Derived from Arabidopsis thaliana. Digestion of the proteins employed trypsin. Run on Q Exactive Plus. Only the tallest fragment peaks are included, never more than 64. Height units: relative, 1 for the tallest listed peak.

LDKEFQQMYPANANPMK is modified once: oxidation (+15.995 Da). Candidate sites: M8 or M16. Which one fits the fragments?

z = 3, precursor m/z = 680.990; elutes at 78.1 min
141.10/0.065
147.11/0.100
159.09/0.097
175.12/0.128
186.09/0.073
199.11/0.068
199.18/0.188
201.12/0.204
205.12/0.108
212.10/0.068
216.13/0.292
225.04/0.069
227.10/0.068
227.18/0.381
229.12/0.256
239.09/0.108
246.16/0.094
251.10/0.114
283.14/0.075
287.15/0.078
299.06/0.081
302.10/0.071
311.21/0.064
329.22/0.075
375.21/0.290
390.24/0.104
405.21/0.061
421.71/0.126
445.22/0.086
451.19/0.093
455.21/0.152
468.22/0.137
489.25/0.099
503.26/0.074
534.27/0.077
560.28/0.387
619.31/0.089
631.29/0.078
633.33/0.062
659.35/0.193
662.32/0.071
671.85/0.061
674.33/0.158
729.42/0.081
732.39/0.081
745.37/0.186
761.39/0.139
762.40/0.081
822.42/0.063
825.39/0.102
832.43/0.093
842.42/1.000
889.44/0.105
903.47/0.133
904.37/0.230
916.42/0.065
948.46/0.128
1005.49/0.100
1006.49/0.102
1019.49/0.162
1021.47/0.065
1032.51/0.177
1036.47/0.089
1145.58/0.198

y3 at 375.21, y5 at 560.28 and y8 at 842.42 can be matched with the modification on M8, but not with it on M16. Position of the modification: M8. Written out: LDKEFQQM(+15.99)YPANANPMK.

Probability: 0.99
Peak annotations: y1 at 147.11 | internal-AN at 186.09 | a2 at 201.12 | internal-NP at 212.10 | b2 at 229.12 | internal-PAN at 283.14 | a3 at 329.22 | y3 at 375.21 | internal-KEF at 405.21 | y8^2 at 421.71 | b7^2 at 445.22 | internal-PANAN at 468.22 | y4 at 489.25 | y5 at 560.28 | b5 at 633.33 | y6 at 674.33 | y7 at 745.37 | b6 at 761.39 | y8-NH3 at 825.39 | y8 at 842.42 | b7 at 889.44 | y9 at 1005.49 | y9 isotope at 1006.49 | b8 at 1036.47